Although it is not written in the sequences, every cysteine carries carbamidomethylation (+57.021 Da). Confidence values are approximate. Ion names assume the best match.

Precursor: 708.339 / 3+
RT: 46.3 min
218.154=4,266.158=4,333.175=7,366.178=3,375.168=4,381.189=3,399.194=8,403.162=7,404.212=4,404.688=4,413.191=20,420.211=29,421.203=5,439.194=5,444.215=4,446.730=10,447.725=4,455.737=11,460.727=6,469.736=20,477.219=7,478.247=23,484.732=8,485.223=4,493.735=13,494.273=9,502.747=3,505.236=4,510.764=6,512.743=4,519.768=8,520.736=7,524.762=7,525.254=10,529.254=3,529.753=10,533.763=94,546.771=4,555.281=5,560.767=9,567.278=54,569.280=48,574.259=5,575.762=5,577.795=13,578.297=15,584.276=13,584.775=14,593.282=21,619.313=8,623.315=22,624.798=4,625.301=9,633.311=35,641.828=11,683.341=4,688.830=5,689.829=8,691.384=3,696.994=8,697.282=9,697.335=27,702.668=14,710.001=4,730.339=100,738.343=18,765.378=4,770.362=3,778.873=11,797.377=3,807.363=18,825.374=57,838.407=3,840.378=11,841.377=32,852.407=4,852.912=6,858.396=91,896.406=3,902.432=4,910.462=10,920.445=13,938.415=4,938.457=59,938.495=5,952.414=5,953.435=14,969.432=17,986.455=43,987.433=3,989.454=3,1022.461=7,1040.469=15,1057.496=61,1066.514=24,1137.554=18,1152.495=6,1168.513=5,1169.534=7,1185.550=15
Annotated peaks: 218.154 -> y2 +AK; 333.175 -> y3 +D; 420.211 -> y4 +S; 567.278 -> y5 +F; 730.339 -> y6 +Y; 858.396 -> y7 +Q; 986.455 -> y8 +Q; 493.735 -> y8²⁺; 1057.496 -> y9 +A; 529.254 -> y9²⁺; 1185.550 -> y10 +Q; 593.282 -> y10²⁺; 266.158 -> b2 +KH; 381.189 -> b3 +D; 494.273 -> b4 +L; 623.315 -> b5 +E; 738.343 -> b6 +D; 825.374 -> b7 +S; 413.191 -> b7²⁺; 938.457 -> b8 +L; 469.736 -> b8²⁺; 1066.514 -> b9 +Q; 533.763 -> b9²⁺; 1137.554 -> b10 +A; 569.280 -> b10²⁺; 633.311 -> b11²⁺ +Q; 697.335 -> b12²⁺ +Q; 778.873 -> b13²⁺ +Y; 852.407 -> b14²⁺ +F; 953.435 -> b16²⁺ +SD; 840.378 -> y7-H2O; 841.377 -> y7-NH3; 969.432 -> y8-NH3; 484.732 -> y8-H2O²⁺; 485.223 -> y8-NH3²⁺; 1040.469 -> y9-NH3; 520.736 -> y9-NH3²⁺; 1168.513 -> y10-NH3; 584.276 -> y10-H2O²⁺; 584.775 -> y10-NH3²⁺; 989.454 -> y17-NH3²⁺; 807.363 -> b7-H2O; 920.445 -> b8-H2O; 460.727 -> b8-H2O²⁺; 524.762 -> b9-H2O²⁺; 525.254 -> b9-NH3²⁺; 560.767 -> b10-NH3²⁺; 624.798 -> b11-NH3²⁺; 688.830 -> b12-NH3²⁺; 770.362 -> b13-NH3²⁺; 797.377 -> a7; 910.462 -> a8; 702.668 -> precursor-NH3³⁺; 366.178 -> int. HDL; 852.912 -> b14²⁺ 13C
Best candidate: KHDLEDSLQAQQYFSDAK
P(correct): 99%
Not ruled out: none found
Chemical formula: C92H139N25O33
Bonds covered: 15 of 17
Neutral mass: 2121.995 Da
Order not shown by the fragments: K1-H2, A17-K18

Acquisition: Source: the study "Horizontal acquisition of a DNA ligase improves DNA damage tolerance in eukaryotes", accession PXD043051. Sample species: Adineta vaga. Sample details: material: whole animal soluble protein extract. Digested with trypsin. Instrument: timsTOF Pro.